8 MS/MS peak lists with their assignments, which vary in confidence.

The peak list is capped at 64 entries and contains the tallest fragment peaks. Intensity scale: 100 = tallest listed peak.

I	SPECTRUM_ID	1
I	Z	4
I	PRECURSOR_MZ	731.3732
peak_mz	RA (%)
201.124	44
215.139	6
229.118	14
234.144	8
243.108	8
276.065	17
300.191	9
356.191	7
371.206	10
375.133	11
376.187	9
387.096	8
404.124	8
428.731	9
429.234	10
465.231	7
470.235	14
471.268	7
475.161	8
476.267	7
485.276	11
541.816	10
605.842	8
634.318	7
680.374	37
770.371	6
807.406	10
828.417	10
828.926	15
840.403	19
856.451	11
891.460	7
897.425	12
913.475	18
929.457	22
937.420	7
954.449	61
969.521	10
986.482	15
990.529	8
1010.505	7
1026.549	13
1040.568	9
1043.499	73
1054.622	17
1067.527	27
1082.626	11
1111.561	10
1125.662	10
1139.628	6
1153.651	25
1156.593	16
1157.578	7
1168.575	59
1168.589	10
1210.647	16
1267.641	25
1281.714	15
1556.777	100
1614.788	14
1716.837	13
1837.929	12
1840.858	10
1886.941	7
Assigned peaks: 201.124 int(VT) | 215.139 int(TI) | 229.118 int(DL) | 276.065 int(C[Carbamidomethyl]D) | 300.191 int(VVT) | 371.206 b3 | 375.133 int(C[Carbamidomethyl]DV) | 404.124 int(QC[Carbamidomethyl]D) | 428.731 b7++ | 429.234 b7++ isotope | 470.235 y3 | 475.161 int(AQC[Carbamidomethyl]D) | 476.267 b8-H2O++ | 485.276 b8++ | 541.816 b9++ | 634.318 y10++ | 680.374 y5 | 770.371 b13-NH3++ | 828.417 b14++ | 828.926 b14++ isotope | 840.403 y6 | 856.451 b7 | 937.420 y7-NH3 | 954.449 y7 | 969.521 b8 | 1054.622 a9 | 1067.527 y8 | 1082.626 b9 | 1125.662 a10 | 1153.651 b10 | 1168.575 y9 | 1267.641 y10 | 1281.714 b11 | 1556.777 b13 | 1837.929 b16-H2O | 1840.858 y15
Best candidate: RVDKLEDLLAQC[Carbamidomethyl]DVVTINC[Carbamidomethyl]PLH[Carbamidomethyl]EK, about even; else RVDKLEDLLAQC[Carbamidomethyl]DVVTINC[Carbamidomethyl]PLHE[Carbamidomethyl]K, less likely
The fragments leave the site open.

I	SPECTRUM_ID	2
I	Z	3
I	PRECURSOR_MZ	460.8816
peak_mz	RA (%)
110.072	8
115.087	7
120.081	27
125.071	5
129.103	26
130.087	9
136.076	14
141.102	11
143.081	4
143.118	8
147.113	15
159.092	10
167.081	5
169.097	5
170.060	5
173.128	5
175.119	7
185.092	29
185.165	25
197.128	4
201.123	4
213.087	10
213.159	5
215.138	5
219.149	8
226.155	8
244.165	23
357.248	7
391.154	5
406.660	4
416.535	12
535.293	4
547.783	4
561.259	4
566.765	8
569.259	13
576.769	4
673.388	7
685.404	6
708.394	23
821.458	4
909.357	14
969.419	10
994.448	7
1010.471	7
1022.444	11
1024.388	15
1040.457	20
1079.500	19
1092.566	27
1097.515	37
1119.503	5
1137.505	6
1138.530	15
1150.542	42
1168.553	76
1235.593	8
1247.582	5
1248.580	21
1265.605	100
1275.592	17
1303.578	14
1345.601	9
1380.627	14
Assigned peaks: 129.103 y1-H2O | 130.087 y1-NH3 | 141.102 int(PA-CO) | 147.113 y1 | 169.097 int(PA) | 173.128 int(SL-CO) | 185.092 a2 | 201.123 int(SL) | 213.087 b2 | 226.155 y2-H2O | 244.165 y2 | 357.248 y3 | 1024.388 b10 | 1079.500 y10-H2O | 1097.515 y10 | 1150.542 y11-H2O | 1168.553 y11 | 1248.580 y12-NH3 | 1265.605 y12 | 1380.627 precursor
Best candidate: DPASASSLEQLPK with a calcium ion in place of two protons (+37.947 Da) (unlocalised), highly likely

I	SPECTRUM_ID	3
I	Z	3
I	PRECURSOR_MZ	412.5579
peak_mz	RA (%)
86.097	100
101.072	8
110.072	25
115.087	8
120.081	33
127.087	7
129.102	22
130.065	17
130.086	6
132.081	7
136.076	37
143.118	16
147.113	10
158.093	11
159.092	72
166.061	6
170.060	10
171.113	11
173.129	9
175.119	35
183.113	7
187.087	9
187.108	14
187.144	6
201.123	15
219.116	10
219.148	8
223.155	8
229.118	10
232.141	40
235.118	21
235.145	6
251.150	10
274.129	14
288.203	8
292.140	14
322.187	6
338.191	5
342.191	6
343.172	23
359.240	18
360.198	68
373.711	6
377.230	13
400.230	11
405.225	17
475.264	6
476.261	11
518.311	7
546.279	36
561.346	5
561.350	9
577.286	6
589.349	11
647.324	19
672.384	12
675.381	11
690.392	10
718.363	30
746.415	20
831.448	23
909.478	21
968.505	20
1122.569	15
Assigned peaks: 86.097 imm L/I | 101.072 imm Q | 110.072 imm H | 143.118 a2 | 158.093 y1-NH3 | 159.092 imm W | 171.113 b2 | 175.119 y1 | 223.155 int(HL-CO) | 232.141 y2 | 235.118 int(PH) | 251.150 int(HL) | 292.140 int(GPH) | 322.187 int(HLA) | 342.191 y3-H2O | 343.172 y3-NH3 | 360.198 y3 | 377.230 a4 | 405.225 b4 | 518.311 b5 | 546.279 y4 | 561.350 a6 | 589.349 b6 | 647.324 y5 | 672.384 b7-H2O | 690.392 b7 | 718.363 y6 | 831.448 y7 | 968.505 y8
Best candidate: LGPHLATWQGR, almost certain
Mods: none; Chemical formula: C56H86N18O14; Theoretical neutral mass: 1234.6571 Da; Precursor error: -4.2 ppm; Matched intensity: 62%; Cleavages seen: 9 of 10; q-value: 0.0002; Species: Verticillium dahliae; Peptide ends: one end was not made by the enzyme

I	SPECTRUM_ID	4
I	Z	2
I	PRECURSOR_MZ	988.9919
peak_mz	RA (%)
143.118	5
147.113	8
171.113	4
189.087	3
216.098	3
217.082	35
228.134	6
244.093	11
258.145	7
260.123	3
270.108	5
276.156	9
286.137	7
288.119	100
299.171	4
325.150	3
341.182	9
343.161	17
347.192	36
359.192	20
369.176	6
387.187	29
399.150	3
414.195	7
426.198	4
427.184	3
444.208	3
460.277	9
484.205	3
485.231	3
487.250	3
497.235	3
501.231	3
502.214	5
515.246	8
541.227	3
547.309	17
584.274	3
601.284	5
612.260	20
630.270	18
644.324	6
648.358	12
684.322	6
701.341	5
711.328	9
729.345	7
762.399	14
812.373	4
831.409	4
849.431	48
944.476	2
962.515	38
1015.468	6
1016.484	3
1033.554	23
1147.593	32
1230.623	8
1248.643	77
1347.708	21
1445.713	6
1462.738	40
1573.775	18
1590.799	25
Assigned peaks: 143.118 int(AV-CO) | 147.113 y1 | 171.113 int(AV) | 189.087 a2 | 216.098 int(TN) | 217.082 b2 | 228.134 int(VQ) | 244.093 int(QD) | 258.145 y2-H2O | 260.123 a3 | 270.108 b3-H2O | 276.156 y2 | 286.137 int(DAV) | 288.119 b3 | 299.171 int(AVQ) | 343.161 int(VQD) | 347.192 y3 | 359.192 a4 | 369.176 b4-H2O | 387.187 b4 | 414.195 int(DAVQ) | 444.208 int(QDVT) | 460.277 y4 | 487.250 a5 | 497.235 b5-H2O | 515.246 b5 | 547.309 y5 | 612.260 b6-H2O | 630.270 b6 | 648.358 y6 | 711.328 b7-H2O | 729.345 b7 | 762.399 y7 | 812.373 b8-H2O | 849.431 y8 | 962.515 y9 | 1015.468 b10 | 1033.554 y10 | 1147.593 y11 | 1230.623 y12-H2O | 1248.643 y12 | 1347.708 y13 | 1445.713 y14-NH3 | 1462.738 y14 | 1573.775 y15-NH3 | 1590.799 y15
Best candidate: TDAVQDVTNALSNTSIAEK, almost certain
Mods: none; Chemical formula: C81H137N23O34; Theoretical neutral mass: 1975.9698 Da; Precursor error: -0.3 ppm; Matched intensity: 92%; Cleavages seen: 17 of 18; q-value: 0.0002; Species: Verticillium dahliae; Peptide ends: one end was not made by the enzyme

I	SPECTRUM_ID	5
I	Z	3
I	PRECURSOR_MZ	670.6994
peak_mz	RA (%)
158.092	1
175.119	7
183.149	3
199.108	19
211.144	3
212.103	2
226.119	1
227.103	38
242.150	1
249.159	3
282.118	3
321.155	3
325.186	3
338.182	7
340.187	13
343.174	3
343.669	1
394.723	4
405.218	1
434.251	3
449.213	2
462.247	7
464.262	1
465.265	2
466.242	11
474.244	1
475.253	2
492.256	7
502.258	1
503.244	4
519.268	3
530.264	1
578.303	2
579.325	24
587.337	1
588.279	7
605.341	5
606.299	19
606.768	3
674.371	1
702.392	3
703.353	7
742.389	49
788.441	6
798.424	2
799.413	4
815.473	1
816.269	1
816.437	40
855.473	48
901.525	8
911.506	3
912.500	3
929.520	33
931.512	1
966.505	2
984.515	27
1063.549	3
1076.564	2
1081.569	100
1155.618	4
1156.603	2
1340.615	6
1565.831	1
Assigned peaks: 158.092 y1-NH3 | 175.119 y1 | 183.149 int(PL-CO) | 199.108 int(PE-CO) | 211.144 int(PL) | 212.103 b2 | 227.103 int(PE) | 242.150 int(LQ) | 282.118 int(HGS) | 321.155 y2-NH3 | 325.186 b3 | 338.182 y2 | 340.187 int(LPE) | 343.174 b7-H2O++ | 343.669 b7-NH3++ | 434.251 a4 | 449.213 y3-NH3 | 462.247 b4 | 465.265 b9++ | 466.242 y3 | 492.256 int(PLHGS) | 519.268 b5 | 578.303 a6 | 579.325 y4 | 606.299 b6 | 703.353 b7 | 742.389 y5 | 788.441 a8 | 798.424 b8-H2O | 799.413 b8-NH3 | 816.437 b8 | 855.473 y6 | 901.525 a9 | 911.506 b9-H2O | 912.500 b9-NH3 | 929.520 b9 | 966.505 y7-H2O | 984.515 y7 | 1063.549 y8-H2O | 1081.569 y8 | 1155.618 b11
Best candidate: NPLHGSPLLPELYLQYR, almost certain
Mods: none; Chemical formula: C94H144N24O25; Theoretical neutral mass: 2009.0734 Da; Precursor error: +1.5 ppm; Matched intensity: 91%; Cleavages seen: 15 of 16; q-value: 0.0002; Peptide ends: one end was not made by the enzyme

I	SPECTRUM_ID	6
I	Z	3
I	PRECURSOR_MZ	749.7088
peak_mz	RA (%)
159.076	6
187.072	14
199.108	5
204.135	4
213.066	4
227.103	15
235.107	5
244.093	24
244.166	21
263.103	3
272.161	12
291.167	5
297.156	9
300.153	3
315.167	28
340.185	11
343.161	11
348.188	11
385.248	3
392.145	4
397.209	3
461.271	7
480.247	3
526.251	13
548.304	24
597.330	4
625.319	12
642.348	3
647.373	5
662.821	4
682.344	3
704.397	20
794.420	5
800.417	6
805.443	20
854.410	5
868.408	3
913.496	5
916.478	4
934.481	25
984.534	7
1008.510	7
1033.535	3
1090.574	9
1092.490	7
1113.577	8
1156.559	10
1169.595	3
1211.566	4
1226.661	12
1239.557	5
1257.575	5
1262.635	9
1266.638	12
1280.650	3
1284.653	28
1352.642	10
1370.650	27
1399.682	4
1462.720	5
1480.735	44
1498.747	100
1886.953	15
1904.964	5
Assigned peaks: 159.076 a2 | 187.072 b2 | 204.135 y2 | 244.093 b3 | 291.167 y3 | 300.153 int(ELG) | 315.167 a4 | 340.185 int(PEL) | 343.161 b4 | 348.188 y4 | 397.209 int(PELG) | 461.271 y5 | 526.251 int(PELGE) | 548.304 y6 | 625.319 int(PELGEV) | 647.373 y7 | 682.344 b7 | 704.397 y8 | 805.443 y9 | 868.408 b9 | 916.478 y10-H2O | 934.481 y10 | 1090.574 y12 | 1262.635 y13-H2O | 1280.650 y13 | 1886.953 y19-H2O | 1904.964 y19
Best candidate: GEGVPELGEVW[Trp->Kynurenin]GVETGVSLGSGK, highly likely
Mods: oxidation to kynurenine on W11; Chemical formula: C97H155N25O36; Theoretical neutral mass: 2246.1067 Da; Precursor error: -0.9 ppm; Matched intensity: 42%; Cleavages seen: 16 of 22; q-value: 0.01

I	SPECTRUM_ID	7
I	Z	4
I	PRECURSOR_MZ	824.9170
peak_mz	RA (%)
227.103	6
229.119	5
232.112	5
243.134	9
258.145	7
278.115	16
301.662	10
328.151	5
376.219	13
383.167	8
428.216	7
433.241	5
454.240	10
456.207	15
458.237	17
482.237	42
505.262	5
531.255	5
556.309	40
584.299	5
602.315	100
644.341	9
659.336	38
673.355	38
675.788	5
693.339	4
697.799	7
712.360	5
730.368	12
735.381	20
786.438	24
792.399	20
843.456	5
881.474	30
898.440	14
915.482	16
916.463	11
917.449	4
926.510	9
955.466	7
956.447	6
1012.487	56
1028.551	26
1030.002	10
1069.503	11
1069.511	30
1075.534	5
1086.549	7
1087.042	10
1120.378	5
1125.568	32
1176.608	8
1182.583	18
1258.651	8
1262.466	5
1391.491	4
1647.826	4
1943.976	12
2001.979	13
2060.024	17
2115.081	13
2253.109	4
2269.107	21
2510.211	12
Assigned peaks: 227.103 int(PE) | 229.119 int(LD) | 243.134 int(LE) | 258.145 y2-NH3 | 278.115 int(YN) | 301.662 y5++ | 328.151 int(PET) | 376.219 y3 | 383.167 b4 | 454.240 a5 | 456.207 int(PETQ) | 458.237 y8++ | 482.237 b5 | 505.262 y4 | 531.255 int(PGVYN) | 584.299 y5-H2O | 602.315 y5 | 644.341 int(PGVYNI) | 673.355 y6 | 735.381 b8 | 786.438 y7 | 898.440 b9 | 915.482 y8 | 1012.487 b10 | 1028.551 y9 | 1030.002 y17++ | 1086.549 y18++ | 1087.042 y18++ isotope | 1125.568 b11 | 1182.583 b21-H2O++ | 1258.651 y11 | 1943.976 y16 | 2269.107 b20
Best candidate: ASSHVPGVYNILDLEEEK[Carbamidomethyl]TEIELAPETQK, less likely; else ASSHVPGVYNILDLEEE[Carbamidomethyl]KTEIELAPETQK, less likely; else ASSHVPGVYNILDLEE[Carbamidomethyl]EKTEIELAPETQK, less likely; else ASSHVPGVYNILDLE[Carbamidomethyl]EEKTEIELAPETQK, less likely
The fragments leave the site open.

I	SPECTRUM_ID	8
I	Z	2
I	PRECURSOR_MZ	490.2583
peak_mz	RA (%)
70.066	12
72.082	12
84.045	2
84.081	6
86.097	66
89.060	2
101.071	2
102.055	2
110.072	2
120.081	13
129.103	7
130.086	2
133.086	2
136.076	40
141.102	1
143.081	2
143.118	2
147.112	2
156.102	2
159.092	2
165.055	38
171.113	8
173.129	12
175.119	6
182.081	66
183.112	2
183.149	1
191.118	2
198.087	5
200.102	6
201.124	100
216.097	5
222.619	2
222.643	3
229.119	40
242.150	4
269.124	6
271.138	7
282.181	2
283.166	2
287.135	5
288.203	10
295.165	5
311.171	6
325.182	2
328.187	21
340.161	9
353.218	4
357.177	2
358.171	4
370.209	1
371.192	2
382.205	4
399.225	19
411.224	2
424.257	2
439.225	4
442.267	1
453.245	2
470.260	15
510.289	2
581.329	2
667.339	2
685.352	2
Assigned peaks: 72.082 imm V | 84.045 imm Q-NH3 | 86.097 imm L/I | 101.071 imm Q | 136.076 imm Y | 143.081 int(AA) | 143.118 int(VA-CO) | 171.113 int(VA) | 182.081 y1 | 198.087 int(QS-H2O) | 200.102 int(AQ) | 201.124 a2 | 216.097 int(QS) | 229.119 b2 | 242.150 int(VAA) | 269.124 int(AQS-H2O) | 271.138 int(AAQ) | 287.135 int(AQS) | 295.165 y2 | 328.187 b3 | 358.171 int(AAQS) | 370.209 int(VAAQ) | 399.225 b4 | 442.267 a5 | 470.260 b5 | 667.339 b7-H2O | 685.352 b7
Best candidate: DIVAAQSLY, almost certain
Mods: none; Chemical formula: C44H70N10O15; Theoretical neutral mass: 978.5022 Da; Precursor error: -0.2 ppm; Matched intensity: 71%; Cleavages seen: 6 of 8; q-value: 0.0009; Peptide ends: one end was not made by the enzyme

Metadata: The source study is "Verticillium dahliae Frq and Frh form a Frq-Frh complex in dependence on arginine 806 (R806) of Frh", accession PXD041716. Origin (species): Verticillium dahliae JR2. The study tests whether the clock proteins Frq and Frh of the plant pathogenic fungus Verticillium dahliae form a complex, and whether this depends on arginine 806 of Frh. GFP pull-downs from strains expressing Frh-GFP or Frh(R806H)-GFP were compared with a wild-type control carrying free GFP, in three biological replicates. The peptides come from proteins digested with trypsin. The mass spectrometer was Q Exactive HF. Fragments with a clear isotope pattern were recalculated as singly charged ions.